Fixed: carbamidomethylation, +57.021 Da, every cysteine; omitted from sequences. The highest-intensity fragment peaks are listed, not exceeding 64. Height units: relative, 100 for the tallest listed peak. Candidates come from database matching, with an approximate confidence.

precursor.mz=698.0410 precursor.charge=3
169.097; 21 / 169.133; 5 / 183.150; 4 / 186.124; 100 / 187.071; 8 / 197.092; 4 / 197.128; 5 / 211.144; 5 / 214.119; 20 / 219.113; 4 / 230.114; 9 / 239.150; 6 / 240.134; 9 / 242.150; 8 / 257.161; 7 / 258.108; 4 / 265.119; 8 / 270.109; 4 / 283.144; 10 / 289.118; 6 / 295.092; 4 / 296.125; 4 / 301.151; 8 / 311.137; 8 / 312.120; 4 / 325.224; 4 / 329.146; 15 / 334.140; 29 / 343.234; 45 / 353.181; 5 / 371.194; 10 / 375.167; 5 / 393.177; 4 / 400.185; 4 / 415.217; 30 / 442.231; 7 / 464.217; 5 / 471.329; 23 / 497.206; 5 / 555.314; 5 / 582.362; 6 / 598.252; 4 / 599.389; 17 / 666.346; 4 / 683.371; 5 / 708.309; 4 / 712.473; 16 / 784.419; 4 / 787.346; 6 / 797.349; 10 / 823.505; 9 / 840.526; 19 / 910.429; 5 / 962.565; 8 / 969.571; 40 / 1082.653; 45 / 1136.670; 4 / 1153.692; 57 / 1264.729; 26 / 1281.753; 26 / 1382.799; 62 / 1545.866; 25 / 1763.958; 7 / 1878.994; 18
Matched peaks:
ion	m/z
y3	343.234
y4	471.329
y5	599.389
y6	712.473
y7	840.526
y8	969.571
y9	1082.653
y10	1153.692
y11	1281.753
y12	1382.799
y13	1545.866
y15	1763.958
y16	1878.994
b2	214.119
b3	329.146
b4	400.185
y3-H2O	325.224
y5-NH3	582.362
y7-NH3	823.505
y10-NH3	1136.670
y11-NH3	1264.729
b2-NH3	197.092
b3-H2O	311.137
b3-NH3	312.120
a2	186.124
a3	301.151
int(PV-CO)	169.133
int(DA)	187.071
int(PV)	197.128
int(AF)	219.113
int(TQ)	230.114
int(QI)	242.150
int(QK)	257.161
int(EQ)	258.108
int(YT)	265.119
int(DAF)	334.140
int(LEQ-H2O)	353.181
int(LEQ)	371.194
int(YTQ-H2O)	375.167
int(YTQ)	393.177
int(QALE)	442.231
int(YTQA)	464.217
int(DAFY)	497.206
Sequences that fit:
1. NVDAFYTQALEQIQKPVK, 0.99
Molecular formula: C95H150N24O29 | Calculated monoisotopic mass: 2091.1001 Da | Matched intensity: 82% | Cleavages seen: 14 of 17 | Protein: Cilia- and flagella-associated protein 91 (g.29663, A0A1B6FAT7) | Residues: 282-299 | Precursor neutral mass: 2091.101 Da | Residues whose order the peaks leave open: N1-V2, P16-K18

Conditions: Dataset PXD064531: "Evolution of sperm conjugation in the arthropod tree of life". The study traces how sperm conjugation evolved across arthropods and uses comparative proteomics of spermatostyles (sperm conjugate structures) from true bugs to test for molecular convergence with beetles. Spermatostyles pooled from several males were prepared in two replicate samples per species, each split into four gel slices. Sample conditions: organism: Cuerna striata; material: spermatostyles (pooled from several males); extract: SDS-PAGE gel slice, in-gel tryptic digest; fraction: gel slice 2. Digestion was done with trypsin. The mass spectrometer used for acquisition was Orbitrap Fusion Lumos.